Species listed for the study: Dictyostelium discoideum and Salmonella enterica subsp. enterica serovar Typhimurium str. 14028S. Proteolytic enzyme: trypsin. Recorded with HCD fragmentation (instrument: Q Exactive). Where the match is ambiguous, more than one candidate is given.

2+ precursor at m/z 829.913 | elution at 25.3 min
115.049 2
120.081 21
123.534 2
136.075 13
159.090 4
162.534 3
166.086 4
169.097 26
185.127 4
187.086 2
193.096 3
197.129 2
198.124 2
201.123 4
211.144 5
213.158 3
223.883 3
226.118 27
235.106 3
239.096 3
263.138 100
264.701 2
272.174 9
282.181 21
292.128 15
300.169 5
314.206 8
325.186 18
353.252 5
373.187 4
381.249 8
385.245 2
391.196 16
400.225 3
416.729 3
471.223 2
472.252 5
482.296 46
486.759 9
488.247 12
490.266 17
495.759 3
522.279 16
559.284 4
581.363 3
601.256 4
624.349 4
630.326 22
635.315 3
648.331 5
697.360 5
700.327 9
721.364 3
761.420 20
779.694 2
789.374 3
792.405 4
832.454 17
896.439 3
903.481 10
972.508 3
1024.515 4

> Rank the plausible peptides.
WLVDGEPVQFPQPF
Posterior probability: 99%

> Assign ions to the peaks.
y1 at 166.086, y2 at 263.138, y3 at 391.196, y4 at 488.247, y5 at 635.315, b2 at 300.169, b6 at 700.327, b8 at 896.439, y3-H2O at 373.187, y4-NH3 at 471.223, a2 at 272.174, int PVQ at 325.186, int PVQF at 472.252, int PVQFPQ at 697.360, imm(F) at 120.081, imm(W) at 159.090

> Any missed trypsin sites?
None.

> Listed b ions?
b2, b6 and b8.

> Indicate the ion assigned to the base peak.
Peak m/z 263.138 -> y2: the last 2 residues (PF), charge 1+.

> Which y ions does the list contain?
y1, y2, y3, y4 and y5.